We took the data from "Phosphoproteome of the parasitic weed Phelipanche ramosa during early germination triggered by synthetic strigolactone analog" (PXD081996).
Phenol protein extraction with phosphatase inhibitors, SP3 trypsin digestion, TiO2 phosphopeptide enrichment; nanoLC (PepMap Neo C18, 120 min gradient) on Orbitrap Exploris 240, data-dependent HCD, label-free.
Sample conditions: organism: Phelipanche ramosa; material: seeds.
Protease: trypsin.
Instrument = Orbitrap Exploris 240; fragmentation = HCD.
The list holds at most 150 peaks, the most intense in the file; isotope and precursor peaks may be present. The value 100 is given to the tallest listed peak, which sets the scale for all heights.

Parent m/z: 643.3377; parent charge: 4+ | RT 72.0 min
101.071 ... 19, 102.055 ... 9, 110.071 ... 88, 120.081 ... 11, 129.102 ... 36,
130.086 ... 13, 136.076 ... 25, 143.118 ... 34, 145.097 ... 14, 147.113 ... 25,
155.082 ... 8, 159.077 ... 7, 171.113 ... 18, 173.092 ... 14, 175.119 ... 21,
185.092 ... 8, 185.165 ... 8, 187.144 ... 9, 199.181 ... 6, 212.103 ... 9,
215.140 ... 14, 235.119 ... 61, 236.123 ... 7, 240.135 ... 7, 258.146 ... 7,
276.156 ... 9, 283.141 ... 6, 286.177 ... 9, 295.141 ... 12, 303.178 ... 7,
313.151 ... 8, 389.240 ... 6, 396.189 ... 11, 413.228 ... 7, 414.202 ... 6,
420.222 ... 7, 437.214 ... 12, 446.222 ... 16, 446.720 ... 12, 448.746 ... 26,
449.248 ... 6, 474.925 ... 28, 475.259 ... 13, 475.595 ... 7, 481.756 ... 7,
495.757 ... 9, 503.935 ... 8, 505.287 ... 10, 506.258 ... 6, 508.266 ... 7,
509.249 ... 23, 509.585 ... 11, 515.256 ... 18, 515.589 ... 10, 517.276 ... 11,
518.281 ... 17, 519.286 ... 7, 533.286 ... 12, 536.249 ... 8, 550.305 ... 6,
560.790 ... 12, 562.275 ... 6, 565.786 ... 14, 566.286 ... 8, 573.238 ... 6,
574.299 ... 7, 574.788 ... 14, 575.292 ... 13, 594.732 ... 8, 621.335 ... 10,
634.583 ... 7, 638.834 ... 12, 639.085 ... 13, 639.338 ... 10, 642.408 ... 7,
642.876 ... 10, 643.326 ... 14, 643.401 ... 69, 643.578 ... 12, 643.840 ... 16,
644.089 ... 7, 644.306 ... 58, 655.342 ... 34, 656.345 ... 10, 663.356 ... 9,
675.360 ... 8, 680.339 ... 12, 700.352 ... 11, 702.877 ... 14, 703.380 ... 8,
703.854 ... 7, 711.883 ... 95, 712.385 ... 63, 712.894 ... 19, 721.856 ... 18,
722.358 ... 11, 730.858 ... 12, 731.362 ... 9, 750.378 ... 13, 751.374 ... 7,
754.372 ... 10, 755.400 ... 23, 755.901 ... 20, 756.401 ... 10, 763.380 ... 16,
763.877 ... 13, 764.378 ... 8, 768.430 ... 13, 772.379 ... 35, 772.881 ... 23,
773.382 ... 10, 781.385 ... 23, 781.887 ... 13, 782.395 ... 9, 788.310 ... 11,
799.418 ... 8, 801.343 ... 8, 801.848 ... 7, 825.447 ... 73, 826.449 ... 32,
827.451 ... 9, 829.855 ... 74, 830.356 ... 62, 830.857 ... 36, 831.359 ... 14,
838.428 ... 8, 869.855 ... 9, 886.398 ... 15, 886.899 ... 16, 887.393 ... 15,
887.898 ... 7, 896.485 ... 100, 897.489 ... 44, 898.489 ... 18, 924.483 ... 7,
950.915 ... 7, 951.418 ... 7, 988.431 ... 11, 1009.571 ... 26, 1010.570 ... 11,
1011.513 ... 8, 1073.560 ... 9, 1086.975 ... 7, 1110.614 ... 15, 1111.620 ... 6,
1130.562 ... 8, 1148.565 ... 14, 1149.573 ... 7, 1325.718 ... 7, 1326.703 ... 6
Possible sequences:
1) HPGQLKDDVASPGGTTIAGIHELEK [0.99]
Mods: none; Chemical formula: C111H180N32O38; Precursor error: +3.1 ppm; Share of listed intensity explained: 62%; Bond coverage: 18 of 24; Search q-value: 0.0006
Interpreted peaks:
| m/z | ion |
|---|---|
| 147.113 | y1 |
| 276.156 | y2 |
| 389.240 | y3 |
| 518.281 | y4 |
| 655.342 | y5 |
| 768.430 | y6 |
| 825.447 | y7 |
| 413.228 | y7^2 |
| 896.485 | y8 |
| 448.746 | y8^2 |
| 1009.571 | y9 |
| 505.287 | y9^2 |
| 1110.614 | y10 |
| 1325.718 | y13 |
| 663.356 | y13^2 |
| 711.883 | y14^2 |
| 474.925 | y14^3 |
| 755.400 | y15^2 |
| 503.935 | y15^3 |
| 235.119 | b2 |
| 533.286 | b5 |
| 446.222 | b8^2 |
| 495.757 | b9^2 |
| 1148.565 | b11 |
| 574.788 | b11^2 |
| 680.339 | b14^2 |
| 730.858 | b15^2 |
| 781.385 | b16^2 |
| 129.102 | y1-18 |
| 130.086 | y1-17 |
| 258.146 | y2-18 |
| 702.877 | y14-18^2 |
| 437.214 | b8-18^2 |
| 1130.562 | b11-18 |
| 565.786 | b11-18^2 |
| 721.856 | b15-18^2 |
| 772.379 | b16-18^2 |
| 638.834 | precursor-18^4 |
| 639.085 | precursor-17^4 |
| 143.118 | int. VA-28 |
| 155.082 | int. PG |
| 159.077 | int. AS |
| 171.113 | int. VA |
| 185.092 | int. SP |
| 187.144 | int. TI-28 |
| 212.103 | int. PGG |
| 215.140 | int. TI |
| 283.141 | int. PGQ |
| 286.177 | int. TIA |
| 313.151 | int. ASPG |
| 414.202 | int. PGGTT |
| 101.071 | imm. Q |
| 102.055 | imm. E |
| 110.071 | imm. H |
| 236.123 | b2+i |
| 446.720 | b8^2+i |
| 449.248 | y8^2+i |
| 475.259 | y14^3+i |
| 475.595 | y14^3+2i |
| 519.286 | y4+i |
| 566.286 | b11-18^2+i |
| 575.292 | b11^2+i |
| 639.338 | precursor-17^4+i |
| 656.345 | y5+i |
| 703.380 | y14-18^2+i |
| 712.385 | y14^2+i |
| 722.358 | b15-18^2+i |
| 731.362 | b15^2+i |
| 755.901 | y15^2+i |
| 756.401 | y15^2+2i |
| 772.881 | b16-18^2+i |
| 773.382 | b16-18^2+2i |
| 781.887 | b16^2+i |
| 782.395 | b16^2+2i |
| 826.449 | y7+i |
| 827.451 | y7+2i |
| 897.489 | y8+i |
| 898.489 | y8+2i |
| 1010.570 | y9+i |
| 1111.620 | y10+i |
| 1149.573 | b11+i |